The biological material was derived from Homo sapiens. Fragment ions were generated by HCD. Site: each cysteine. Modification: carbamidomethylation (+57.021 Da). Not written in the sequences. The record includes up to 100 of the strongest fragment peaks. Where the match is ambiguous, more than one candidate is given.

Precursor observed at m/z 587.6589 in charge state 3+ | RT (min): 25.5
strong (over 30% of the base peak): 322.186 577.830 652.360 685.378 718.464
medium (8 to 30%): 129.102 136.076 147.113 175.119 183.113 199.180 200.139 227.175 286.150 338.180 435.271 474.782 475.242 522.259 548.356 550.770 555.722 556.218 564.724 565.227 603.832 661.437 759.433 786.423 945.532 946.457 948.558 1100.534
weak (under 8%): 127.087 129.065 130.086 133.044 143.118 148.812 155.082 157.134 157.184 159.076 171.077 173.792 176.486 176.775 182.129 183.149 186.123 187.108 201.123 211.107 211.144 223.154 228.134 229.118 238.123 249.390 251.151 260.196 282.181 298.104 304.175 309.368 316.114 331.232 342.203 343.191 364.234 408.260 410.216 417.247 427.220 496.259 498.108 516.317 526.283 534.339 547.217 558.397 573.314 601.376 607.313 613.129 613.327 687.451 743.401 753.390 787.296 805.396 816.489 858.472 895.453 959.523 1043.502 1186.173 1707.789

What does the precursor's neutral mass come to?
1759.955 Da, from (m/z − 1.00728) × 3.

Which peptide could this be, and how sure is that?
ALHLLLGPCTPIHYR
Confidence: confident
Close rivals: none in contention

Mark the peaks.
127.087,GP-CO internal
133.044,immonium C(cam)
136.076,immonium Y
155.082,GP internal
157.134,a2
175.119,y1
183.149,PI-CO internal
199.180,LL-CO internal
211.144,PI internal
223.154,LH-CO internal
227.175,LL internal
238.123,y3++
251.151,LH internal
286.150,y4-NH3++
304.175,b3-H2O
322.186,b3
338.180,y2
343.191,y5++
364.234,LHL internal
408.260,b8++
435.271,b4
475.242,y3
522.259,y8++
526.283,y13+++
548.356,b5
550.770,y9++
607.313,y10++
661.437,b6
685.378,y5
718.464,b7
786.423,y6
946.457,y7
1043.502,y8
1100.534,y9